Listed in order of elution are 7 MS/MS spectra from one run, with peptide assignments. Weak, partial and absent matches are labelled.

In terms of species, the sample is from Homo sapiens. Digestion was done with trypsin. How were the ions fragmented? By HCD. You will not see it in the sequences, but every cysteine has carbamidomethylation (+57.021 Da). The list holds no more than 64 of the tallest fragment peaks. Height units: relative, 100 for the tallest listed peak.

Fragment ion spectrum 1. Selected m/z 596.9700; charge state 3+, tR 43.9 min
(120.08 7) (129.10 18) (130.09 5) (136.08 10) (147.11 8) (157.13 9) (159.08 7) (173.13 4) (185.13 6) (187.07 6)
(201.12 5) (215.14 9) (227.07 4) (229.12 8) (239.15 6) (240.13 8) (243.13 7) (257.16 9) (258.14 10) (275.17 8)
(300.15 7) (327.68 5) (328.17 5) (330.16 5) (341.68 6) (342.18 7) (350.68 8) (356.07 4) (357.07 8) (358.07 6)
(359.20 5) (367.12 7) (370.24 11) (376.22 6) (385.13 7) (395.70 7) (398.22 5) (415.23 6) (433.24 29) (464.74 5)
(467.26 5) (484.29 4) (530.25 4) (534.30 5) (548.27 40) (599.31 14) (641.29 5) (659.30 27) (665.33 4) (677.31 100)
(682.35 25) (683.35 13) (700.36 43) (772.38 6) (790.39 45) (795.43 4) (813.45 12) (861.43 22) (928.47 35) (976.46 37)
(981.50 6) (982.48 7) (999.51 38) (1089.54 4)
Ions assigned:
ion	m/z
y(1)	147.11
y(2)	275.17
y(3)	376.22
y(4)	433.24
y(5)	548.27
y(6)	677.31
y(7)	790.39
y(7)++	395.70
y(8)	861.43
y(9)	976.46
y(10)	1089.54
b(2)	257.16
b(3)	370.24
b(4)	484.29
b(5)	599.31
b(6)	700.36
b(6)++	350.68
b(7)	813.45
b(8)	928.47
b(8)++	464.74
b(9)	999.51
y(1)-H2O	129.10
y(1)-NH3	130.09
y(2)-NH3	258.14
y(4)-H2O	415.23
y(5)-H2O	530.25
y(6)-H2O	659.30
y(7)-H2O	772.38
b(2)-H2O	239.15
b(2)-NH3	240.13
b(2)-H2O++	120.08
b(4)-NH3	467.26
b(6)-H2O	682.35
b(6)-H2O++	341.68
b(7)-H2O	795.43
b(7)-H2O++	398.22
b(9)-H2O	981.50
b(9)-NH3	982.48
internal AI-CO	157.13
internal GT	159.08
internal AI	185.13
internal DA	187.07
internal LD-CO	201.12
internal TL	215.14
internal LD	229.12
internal IE	243.13
internal LDA	300.15
internal DTL	330.16
Best hit: KQLNDTLDAIEDGTQK (high)
Monoisotopic mass: 1787.8901 Da; Protein match: Transmembrane emp24 domain-containing protein 6 (TMED6, Q8WW62); Species: Homo sapiens; Neutral mass: 1787.888 Da; Residues whose order the peaks leave open: K1-Q2

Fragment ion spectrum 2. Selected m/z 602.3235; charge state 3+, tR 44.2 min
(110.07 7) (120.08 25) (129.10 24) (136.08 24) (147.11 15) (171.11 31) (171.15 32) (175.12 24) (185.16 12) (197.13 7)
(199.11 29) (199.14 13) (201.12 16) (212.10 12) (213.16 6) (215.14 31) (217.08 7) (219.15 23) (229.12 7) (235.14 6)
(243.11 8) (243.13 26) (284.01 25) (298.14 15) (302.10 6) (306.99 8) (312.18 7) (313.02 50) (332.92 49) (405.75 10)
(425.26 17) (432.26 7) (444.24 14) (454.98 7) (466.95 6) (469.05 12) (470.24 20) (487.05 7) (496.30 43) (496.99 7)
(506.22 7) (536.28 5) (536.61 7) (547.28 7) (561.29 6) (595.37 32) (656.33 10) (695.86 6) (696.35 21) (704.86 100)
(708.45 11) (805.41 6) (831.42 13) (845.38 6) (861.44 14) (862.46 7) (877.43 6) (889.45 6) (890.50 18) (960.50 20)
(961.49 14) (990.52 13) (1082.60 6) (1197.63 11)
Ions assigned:
ion	m/z
y(1)	175.12
y(2)	312.18
y(3)	425.26
y(4)	496.30
y(5)	595.37
y(6)	708.45
y(10)	1082.60
y(11)	1197.63
y(13)++	704.86
y(15)+++	536.28
b(2)	199.14
y(13)-H2O++	695.86
y(13)-NH3++	696.35
a(2)	171.15
H immonium	110.07
y(15)+++ 13C	536.61
Best hit: VVPTPNN(deam)GSTELVALHR (fairly high)
Monoisotopic mass: 1803.9479 Da; Protein match: Endoplasmic reticulum transmembrane helix translocase (ATP13A1, Q9HD20); Species: Homo sapiens; Neutral mass: 1803.949 Da; Residues whose order the peaks leave open: P3-T4, P5-N6, G8-E11

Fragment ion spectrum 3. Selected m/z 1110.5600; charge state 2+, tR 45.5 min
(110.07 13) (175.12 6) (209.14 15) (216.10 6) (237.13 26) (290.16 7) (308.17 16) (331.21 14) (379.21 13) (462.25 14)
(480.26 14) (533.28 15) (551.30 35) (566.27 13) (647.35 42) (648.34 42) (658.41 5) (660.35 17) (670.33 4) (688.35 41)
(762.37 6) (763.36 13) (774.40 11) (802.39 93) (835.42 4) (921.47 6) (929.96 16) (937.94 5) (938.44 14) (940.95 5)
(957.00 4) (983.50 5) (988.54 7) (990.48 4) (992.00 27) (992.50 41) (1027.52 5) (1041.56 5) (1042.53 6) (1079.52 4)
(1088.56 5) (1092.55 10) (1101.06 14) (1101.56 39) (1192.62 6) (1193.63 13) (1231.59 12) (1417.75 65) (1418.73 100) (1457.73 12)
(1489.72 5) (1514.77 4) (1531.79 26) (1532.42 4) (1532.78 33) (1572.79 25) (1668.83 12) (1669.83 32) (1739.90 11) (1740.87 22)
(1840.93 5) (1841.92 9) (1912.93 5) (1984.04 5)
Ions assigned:
ion	m/z
y(1)	175.12
y(3)	331.21
y(6)	648.34
y(7)	763.36
y(11)	1193.63
y(13)	1418.73
y(14)	1532.78
y(15)	1669.83
y(15)++	835.42
y(16)	1740.87
y(17)	1841.92
y(17)++	921.47
y(18)	1912.93
y(18)++	957.00
y(19)++	992.50
b(2)	237.13
b(3)	308.17
b(4)	379.21
b(5)	480.26
b(6)	551.30
b(7)	688.35
b(8)	802.39
b(10)	1027.52
b(12)	1231.59
b(15)	1572.79
y(14)-H2O	1514.77
y(19)-H2O++	983.50
b(3)-H2O	290.16
b(5)-H2O	462.25
b(6)-H2O	533.28
b(7)-H2O	670.33
a(2)	209.14
a(7)	660.35
a(8)	774.40
parent-H2O++	1101.56
H immonium	110.07
Best hit: HVAATAHNPQGFLIDTSQ(deam)GVR (low) or HVAATAHNPQGFLIDTSQGVR picked at isotope +1 (very low) or HVAATAHNPQ(deam)GFLIDTSQGVR (very low)
Protein match: Transmembrane emp24 domain-containing protein 6 (TMED6, Q8WW62); Species: Homo sapiens; Neutral mass: 2219.105 Da

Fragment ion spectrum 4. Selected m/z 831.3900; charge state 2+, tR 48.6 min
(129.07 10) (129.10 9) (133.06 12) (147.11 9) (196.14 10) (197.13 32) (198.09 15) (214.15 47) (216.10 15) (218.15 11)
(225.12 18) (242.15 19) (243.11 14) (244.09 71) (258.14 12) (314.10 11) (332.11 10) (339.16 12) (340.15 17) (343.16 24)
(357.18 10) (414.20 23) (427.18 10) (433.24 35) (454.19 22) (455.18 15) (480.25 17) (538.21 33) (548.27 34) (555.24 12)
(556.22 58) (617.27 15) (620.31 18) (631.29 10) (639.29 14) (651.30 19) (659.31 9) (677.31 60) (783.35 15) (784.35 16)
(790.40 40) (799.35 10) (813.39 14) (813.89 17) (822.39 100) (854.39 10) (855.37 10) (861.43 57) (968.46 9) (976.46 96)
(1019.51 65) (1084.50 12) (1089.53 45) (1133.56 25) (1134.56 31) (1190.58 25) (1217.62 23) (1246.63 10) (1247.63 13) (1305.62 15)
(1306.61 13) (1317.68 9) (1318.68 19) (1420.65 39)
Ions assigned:
ion	m/z
y(1)	147.11
y(4)	433.24
y(5)	548.27
y(6)	677.31
y(7)	790.40
y(8)	861.43
y(9)	976.46
y(10)	1089.53
y(11)	1190.58
y(12)	1305.62
y(13)	1420.65
b(2)	242.15
b(3)	357.18
y(1)-H2O	129.10
y(2)-NH3	258.14
y(6)-H2O	659.31
b(2)-NH3	225.12
b(3)-H2O	339.16
b(3)-NH3	340.15
b(4)-H2O	454.19
b(4)-NH3	455.18
b(5)-H2O	555.24
b(5)-NH3	556.22
b(7)-H2O	783.35
b(8)-H2O	854.39
b(8)-NH3	855.37
b(9)-NH3	968.46
a(2)	214.15
parent-H2O++	822.39
internal N(deam)DT-H2O	314.10
internal N(deam)DT	332.11
Best hit: QLN(deam)DTLDAIEDGTQK (fairly high)
Monoisotopic mass: 1660.7792 Da; Protein match: Transmembrane emp24 domain-containing protein 6 (TMED6, Q8WW62); Species: Homo sapiens; Neutral mass: 1660.765 Da; Residues whose order the peaks leave open: Q1-L2, G12-Q14

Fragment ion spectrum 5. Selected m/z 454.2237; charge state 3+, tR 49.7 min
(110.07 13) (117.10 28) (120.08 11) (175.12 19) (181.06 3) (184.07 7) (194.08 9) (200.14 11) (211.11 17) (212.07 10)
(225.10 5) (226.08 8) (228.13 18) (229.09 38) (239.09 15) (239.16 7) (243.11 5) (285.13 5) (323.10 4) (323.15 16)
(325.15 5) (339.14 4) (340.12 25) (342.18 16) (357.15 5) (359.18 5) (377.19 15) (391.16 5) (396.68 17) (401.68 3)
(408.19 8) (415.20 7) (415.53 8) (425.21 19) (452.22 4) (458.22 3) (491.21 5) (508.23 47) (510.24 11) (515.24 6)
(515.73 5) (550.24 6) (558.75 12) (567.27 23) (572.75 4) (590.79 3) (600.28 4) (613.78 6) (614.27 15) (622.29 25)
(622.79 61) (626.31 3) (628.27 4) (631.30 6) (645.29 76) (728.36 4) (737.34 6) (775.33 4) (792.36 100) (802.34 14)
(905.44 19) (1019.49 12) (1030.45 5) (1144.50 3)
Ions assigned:
ion	m/z
y(1)	175.12
y(3)	508.23
y(4)	645.29
y(4)++	323.15
y(5)	792.36
y(5)++	396.68
y(6)	905.44
y(7)	1019.49
y(7)++	510.24
y(8)++	567.27
y(9)++	631.30
b(2)	228.13
b(3)	342.18
y(3)-NH3	491.21
y(4)-NH3	628.27
y(5)-CH4SO	728.36
y(5)-NH3	775.33
y(8)-NH3++	558.75
y(9)-NH3++	622.79
b(2)-NH3	211.11
b(3)-NH3	325.15
a(2)	200.14
internal NN	229.09
internal QN	243.11
internal FH	285.13
internal QNN	357.15
H immonium	110.07
F immonium	120.08
Best hit: VQNNIFHM(ox)WR (medium) or VQNNIFHMW(ox)R (very low)
The peaks do not settle the modification site.
Protein match: Transmembrane emp24 domain-containing protein 6 (TMED6, Q8WW62); Species: Homo sapiens; Neutral mass: 1359.649 Da

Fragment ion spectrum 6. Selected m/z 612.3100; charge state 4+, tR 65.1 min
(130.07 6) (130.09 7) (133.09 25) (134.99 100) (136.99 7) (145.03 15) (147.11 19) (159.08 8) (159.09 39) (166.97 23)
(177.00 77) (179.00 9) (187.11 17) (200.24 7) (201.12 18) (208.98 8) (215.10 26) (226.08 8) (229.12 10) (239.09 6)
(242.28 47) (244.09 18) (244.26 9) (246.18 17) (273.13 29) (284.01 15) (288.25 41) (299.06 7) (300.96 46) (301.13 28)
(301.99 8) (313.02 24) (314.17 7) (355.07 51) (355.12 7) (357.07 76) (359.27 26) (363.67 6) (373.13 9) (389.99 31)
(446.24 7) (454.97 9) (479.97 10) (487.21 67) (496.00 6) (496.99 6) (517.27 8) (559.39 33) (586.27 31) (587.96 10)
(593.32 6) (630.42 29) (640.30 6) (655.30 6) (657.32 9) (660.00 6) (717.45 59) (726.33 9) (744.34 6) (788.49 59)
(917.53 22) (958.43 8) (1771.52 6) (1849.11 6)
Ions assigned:
ion	m/z
y(1)	147.11
y(2)	246.18
y(3)	359.27
y(5)	559.39
y(6)	630.42
y(7)	717.45
y(8)	788.49
y(9)	917.53
b(2)	301.13
b(3)	487.21
b(4)	586.27
b(5)	657.32
b(6)	744.34
b(8)	958.43
y(1)-NH3	130.09
b(5)-NH3	640.30
b(6)-H2O	726.33
a(2)	273.13
internal VDV	314.17
W immonium	159.09
Best hit: NWWVASVDVVEN(deam)EEASASIIVK (medium) or NWWVASVDVVENEEASASIIVK picked at isotope +1 (very low)
A deamidated peptide is hard to tell from a heavier isotope of the unmodified one.
Protein match: Dihydropteridine reductase (QDPR, P09417); Species: Homo sapiens; Neutral mass: 2445.211 Da

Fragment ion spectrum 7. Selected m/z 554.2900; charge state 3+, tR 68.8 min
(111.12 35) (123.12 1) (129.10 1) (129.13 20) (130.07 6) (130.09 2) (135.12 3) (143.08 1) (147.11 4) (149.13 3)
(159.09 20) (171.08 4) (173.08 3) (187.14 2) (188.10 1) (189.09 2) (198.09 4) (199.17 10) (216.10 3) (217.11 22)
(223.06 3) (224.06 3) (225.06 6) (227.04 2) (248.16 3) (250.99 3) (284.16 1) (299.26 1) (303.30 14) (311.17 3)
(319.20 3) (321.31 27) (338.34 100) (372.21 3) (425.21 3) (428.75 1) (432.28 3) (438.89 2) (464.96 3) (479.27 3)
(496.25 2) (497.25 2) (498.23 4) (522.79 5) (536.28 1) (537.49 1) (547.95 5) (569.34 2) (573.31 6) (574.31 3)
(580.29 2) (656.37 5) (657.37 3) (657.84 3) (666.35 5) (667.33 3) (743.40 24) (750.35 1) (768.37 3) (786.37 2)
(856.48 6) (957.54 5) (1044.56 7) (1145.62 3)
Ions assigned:
ion	m/z
y(1)	147.11
y(2)	248.16
y(3)	319.20
y(4)	432.28
y(5)	569.34
y(6)	656.37
y(7)	743.40
y(7)++	372.21
y(8)	856.48
y(8)++	428.75
y(9)	957.54
y(9)++	479.27
y(10)	1044.56
y(10)++	522.79
y(11)	1145.62
y(11)++	573.31
y(12)++	666.35
b(2)	216.10
y(1)-H2O	129.10
y(1)-NH3	130.09
y(12)-NH3++	657.84
b(2)-H2O	198.09
b(3)-H2O	311.17
b(4)-H2O	497.25
b(4)-NH3	498.23
b(7)-H2O	786.37
a(2)	188.10
parent-H2O+++	547.95
internal ISSH	425.21
W immonium	159.09
Best hit: QSIWTSTISSHLATK picked at isotope +1 (fairly high)
Monoisotopic mass: 1658.8628 Da; Protein match: Dihydropteridine reductase (QDPR, P09417); Species: Homo sapiens; Neutral mass: 1659.848 Da (M+1 peak); Residues whose order the peaks leave open: Q1-S2